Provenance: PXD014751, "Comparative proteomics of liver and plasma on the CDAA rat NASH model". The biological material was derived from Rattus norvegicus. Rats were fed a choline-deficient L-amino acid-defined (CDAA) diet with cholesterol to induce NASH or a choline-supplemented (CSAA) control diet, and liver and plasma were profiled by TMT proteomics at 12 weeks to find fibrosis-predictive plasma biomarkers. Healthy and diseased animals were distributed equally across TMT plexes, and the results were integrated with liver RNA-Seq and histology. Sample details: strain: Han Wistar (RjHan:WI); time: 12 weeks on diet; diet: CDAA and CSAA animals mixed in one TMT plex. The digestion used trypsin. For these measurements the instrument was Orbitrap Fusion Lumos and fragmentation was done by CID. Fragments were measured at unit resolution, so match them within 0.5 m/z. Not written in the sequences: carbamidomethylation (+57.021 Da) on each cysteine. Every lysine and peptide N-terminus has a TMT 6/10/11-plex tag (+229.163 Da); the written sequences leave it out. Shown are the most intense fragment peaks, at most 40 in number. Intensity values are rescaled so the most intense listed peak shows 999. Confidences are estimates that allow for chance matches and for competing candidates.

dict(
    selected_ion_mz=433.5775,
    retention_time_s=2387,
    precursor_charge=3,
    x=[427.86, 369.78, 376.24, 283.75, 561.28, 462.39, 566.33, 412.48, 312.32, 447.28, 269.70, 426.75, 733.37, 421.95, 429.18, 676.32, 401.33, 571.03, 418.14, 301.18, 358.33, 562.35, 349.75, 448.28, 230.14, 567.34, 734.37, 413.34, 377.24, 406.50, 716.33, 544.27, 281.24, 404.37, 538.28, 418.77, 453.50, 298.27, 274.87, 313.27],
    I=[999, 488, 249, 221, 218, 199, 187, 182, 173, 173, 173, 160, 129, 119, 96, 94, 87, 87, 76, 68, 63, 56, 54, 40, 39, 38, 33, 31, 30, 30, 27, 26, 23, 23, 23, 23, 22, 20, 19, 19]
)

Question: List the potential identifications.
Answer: AQHGDNAK
Estimated probability: 99%

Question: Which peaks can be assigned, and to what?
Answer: precursor-18^3 = 427.86 | b5^2 = 369.78 | y1 = 376.24 | b3^2 = 283.75 | y3 = 561.28 | b7^2 = 462.39 | b3 = 566.33 | b4^2 = 312.32 | y2 = 447.28 | b6^2 or y6-18^2 = 426.75 | y5 = 733.37 | b2 = 429.18 | y4 = 676.32 | a2 = 401.33 | b1 = 301.18 | y3 M+1 = 562.35 | y2 M+1 = 448.28 | b3 M+1 = 567.34 | y5 M+1 = 734.37 | y1 M+1 = 377.24 | y5-17 = 716.33 | y3-17 = 544.27 | y3^2 = 281.24 | a3 = 538.28

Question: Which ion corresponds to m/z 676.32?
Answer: The peak at m/z 676.32 is assigned to y4, which represents the last 4 residues (DNAK), charge 1+.

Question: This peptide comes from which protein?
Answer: Xanthine dehydrogenase/oxidase (Xdh, P22985), residues 1283 to 1290.

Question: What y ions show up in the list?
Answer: y1, y2, y3, y4 and y5.

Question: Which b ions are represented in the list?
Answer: b1, b2, b3, b4, b5 and b7.